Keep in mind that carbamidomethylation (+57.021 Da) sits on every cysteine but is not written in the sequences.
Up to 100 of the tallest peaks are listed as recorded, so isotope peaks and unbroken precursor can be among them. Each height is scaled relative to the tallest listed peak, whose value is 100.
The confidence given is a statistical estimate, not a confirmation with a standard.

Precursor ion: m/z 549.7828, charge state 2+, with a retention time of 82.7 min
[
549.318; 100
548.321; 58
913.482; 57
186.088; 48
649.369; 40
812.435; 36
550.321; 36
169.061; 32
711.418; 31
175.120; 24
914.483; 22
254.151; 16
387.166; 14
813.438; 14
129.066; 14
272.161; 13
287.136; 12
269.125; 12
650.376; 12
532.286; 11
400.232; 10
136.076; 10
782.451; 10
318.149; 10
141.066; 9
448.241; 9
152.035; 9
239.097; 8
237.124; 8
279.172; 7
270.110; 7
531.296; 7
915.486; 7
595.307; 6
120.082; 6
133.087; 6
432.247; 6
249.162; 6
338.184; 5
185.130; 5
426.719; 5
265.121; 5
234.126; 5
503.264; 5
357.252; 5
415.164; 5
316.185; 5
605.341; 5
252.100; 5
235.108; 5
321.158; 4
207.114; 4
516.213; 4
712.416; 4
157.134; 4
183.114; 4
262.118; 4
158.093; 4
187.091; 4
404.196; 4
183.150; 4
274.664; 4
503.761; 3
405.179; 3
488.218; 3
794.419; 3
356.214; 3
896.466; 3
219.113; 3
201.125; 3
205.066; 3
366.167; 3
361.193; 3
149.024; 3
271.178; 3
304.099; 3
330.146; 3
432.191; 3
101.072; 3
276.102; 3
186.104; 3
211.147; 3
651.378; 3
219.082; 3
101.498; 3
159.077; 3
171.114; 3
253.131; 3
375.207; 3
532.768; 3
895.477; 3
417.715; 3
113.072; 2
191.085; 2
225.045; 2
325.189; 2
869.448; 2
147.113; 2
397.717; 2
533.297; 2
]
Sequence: GQTYTPIYR
Posterior probability: 0.99
Modifications: none | Formula: C50H75N13O15 | Monoisotopic mass: 1097.5506 Da | Error: +0.4 ppm | Intensity explained: 44% | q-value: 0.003 | Termini: one end was not made by the enzyme | Order taken from the database: G1-Q2, P6-I7
Peak assignments: 175.12 y1 +R | 338.18 y2 +Y | 274.66 y4²⁺ +PI | 649.37 y5 +T | 325.19 y5²⁺ | 812.44 y6 +Y | 913.48 y7 +T | 186.09 b2 +GQ | 287.14 b3 +T | 321.16 y2-NH3 | 531.30 y4-NH3 | 316.19 y5-H2O²⁺ | 794.42 y6-H2O | 397.72 y6-H2O²⁺ | 895.48 y7-H2O | 448.24 y7-H2O²⁺ | 169.06 b2-NH3 | 269.13 b3-H2O | 270.11 b3-NH3 | 432.19 b4-H2O | 158.09 a2 | 183.15 int. PI-CO | 211.15 int. PI | 237.12 int. TY-CO | 265.12 int. TY | 366.17 int. TYT | 101.07 Imm-Q | 136.08 Imm-Y | 187.09 b2 M+1 | 650.38 y5 M+1 | 651.38 y5 M+2 | 813.44 y6 M+1 | 914.48 y7 M+1 | 915.49 y7 M+2

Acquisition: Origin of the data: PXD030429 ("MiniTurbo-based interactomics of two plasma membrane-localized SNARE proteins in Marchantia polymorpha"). Derived from Marchantia polymorpha. The protein sample was treated with trypsin for digestion. Peptides were fragmented with HCD and the spectra were recorded on Q Exactive.